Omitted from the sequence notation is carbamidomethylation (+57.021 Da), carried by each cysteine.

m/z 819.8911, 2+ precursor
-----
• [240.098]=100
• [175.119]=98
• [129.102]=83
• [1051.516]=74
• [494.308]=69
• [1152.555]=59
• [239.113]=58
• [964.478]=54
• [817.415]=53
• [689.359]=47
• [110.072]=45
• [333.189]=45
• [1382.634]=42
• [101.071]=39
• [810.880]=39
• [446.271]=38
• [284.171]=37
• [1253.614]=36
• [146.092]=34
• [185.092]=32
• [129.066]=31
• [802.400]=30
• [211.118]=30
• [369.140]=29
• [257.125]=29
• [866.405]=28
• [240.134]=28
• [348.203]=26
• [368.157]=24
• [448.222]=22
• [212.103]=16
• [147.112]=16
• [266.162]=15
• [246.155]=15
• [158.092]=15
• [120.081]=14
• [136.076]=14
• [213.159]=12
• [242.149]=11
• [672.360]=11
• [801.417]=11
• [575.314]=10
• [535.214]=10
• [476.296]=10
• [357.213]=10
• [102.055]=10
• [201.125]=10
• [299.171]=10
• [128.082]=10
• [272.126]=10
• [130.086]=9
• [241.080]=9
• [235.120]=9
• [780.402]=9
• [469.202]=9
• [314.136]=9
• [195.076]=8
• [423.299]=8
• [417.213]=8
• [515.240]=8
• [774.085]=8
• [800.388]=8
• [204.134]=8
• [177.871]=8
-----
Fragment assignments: 175.119 y1; 246.155 y2; 333.189 y3; 446.271 y4; 575.314 y5; 689.359 y6; 817.415 y7; 964.478 y8; 1051.516 y9; 1152.555 y10; 1253.614 y11; 1382.634 y12; 257.125 b2; 158.092 y1-NH3; 800.388 y7-NH3; 239.113 b2-H2O; 240.098 b2-NH3; 368.157 b3-H2O; 369.140 b3-NH3; 469.202 b4-H2O; 101.071 a1; 810.880 p-H2O++; 201.125 internal-IS; 102.055 Imm-E; 120.081 Imm-F
Interpretation: QQETTSFQNEISAR (prob. 0.99)
Calculated monoisotopic mass: 1637.7645 Da; Mass error: +1.9 ppm; Matched intensity: 56%; Backbone bonds with an ion: 12 of 13; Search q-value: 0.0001; Protein match: Paired amphipathic helix protein Sin3a (NCU02578, V5IRH1); Position in protein: 1279-1292; Taxon: Neurospora crassa; Precursor neutral mass: 1637.768 Da; Stretches of unproven order: none

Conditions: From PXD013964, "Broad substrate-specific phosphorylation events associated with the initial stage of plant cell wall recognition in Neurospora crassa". Origin (species): Neurospora crassa. Proteins were proteolysed with trypsin. Acquisition instrument: Q Exactive.